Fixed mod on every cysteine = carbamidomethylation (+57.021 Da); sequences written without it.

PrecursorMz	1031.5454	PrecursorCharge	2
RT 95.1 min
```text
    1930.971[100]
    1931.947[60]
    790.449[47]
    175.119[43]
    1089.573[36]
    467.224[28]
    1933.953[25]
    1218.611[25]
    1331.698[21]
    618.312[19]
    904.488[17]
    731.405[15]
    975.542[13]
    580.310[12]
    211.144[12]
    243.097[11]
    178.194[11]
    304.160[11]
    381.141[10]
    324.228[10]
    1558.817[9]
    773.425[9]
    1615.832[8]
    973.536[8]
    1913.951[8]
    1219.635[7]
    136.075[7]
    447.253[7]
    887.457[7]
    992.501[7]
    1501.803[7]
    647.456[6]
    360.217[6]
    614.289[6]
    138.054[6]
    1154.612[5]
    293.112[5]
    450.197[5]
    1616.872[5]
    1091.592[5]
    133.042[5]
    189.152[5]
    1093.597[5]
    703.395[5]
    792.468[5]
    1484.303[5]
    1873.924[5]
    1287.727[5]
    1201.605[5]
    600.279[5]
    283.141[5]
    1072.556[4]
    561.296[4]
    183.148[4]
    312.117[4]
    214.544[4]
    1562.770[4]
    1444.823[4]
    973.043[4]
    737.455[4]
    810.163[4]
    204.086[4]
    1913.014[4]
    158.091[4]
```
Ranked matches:
1) [Dimethyl:2H(4)]-VGGGGSGGGLLENANPLIYER (prob. 90%)
Molecular formula: C89H140[2H]4N26O30 | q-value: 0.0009 | From protein: Cytosolic iron-sulfur assembly component 2B (Ciao2b, Q9D187) | Protein positions: 2-22 | Taxon: Mus musculus
Peaks accounted for: {"y(20)": 1930.971, "y(6)": 790.449, "y(1)": 175.119, "y(9)": 1089.573, "y(3)": 467.224, "y(10)": 1218.611, "y(11)": 1331.698, "b(9)": 618.312, "y(7)": 904.488, "b(10)": 731.405, "y(8)": 975.542, "y(4)": 580.310, "internal-PL": 211.144, "y(2)": 304.160, "internal-PLI": 324.228, "y(14)": 1558.817, "y(6)-NH3": 773.425, "y(15)": 1615.832, "b(12)": 973.536, "y(20)-NH3": 1913.951, "Y immonium": 136.075, "b(6)": 447.253, "y(7)-NH3": 887.457, "y(13)": 1501.803, "b(5)": 360.217, "internal-YE": 293.112, "y(3)-NH3": 450.197, "b(2)": 189.152, "y(19)": 1873.924, "y(10)-NH3": 1201.605, "internal-ANP": 283.141, "y(9)-NH3": 1072.556, "b(8)": 561.296, "internal-PL-CO": 183.148, "y(1)-NH3": 158.091}

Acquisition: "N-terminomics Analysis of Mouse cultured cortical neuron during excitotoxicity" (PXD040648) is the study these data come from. The sample derives from Mus musculus. Conditions of this sample: strain: C57BL/6; material: primary cortical neurons (embryonic, 7 days in vitro); medium: neurobasal medium with B27; extract: N-terminal peptide enrichment (TAILS); fraction: fraction 1. Proteins were digested with trypsin. Data were collected with HCD fragmentation on LTQ Orbitrap.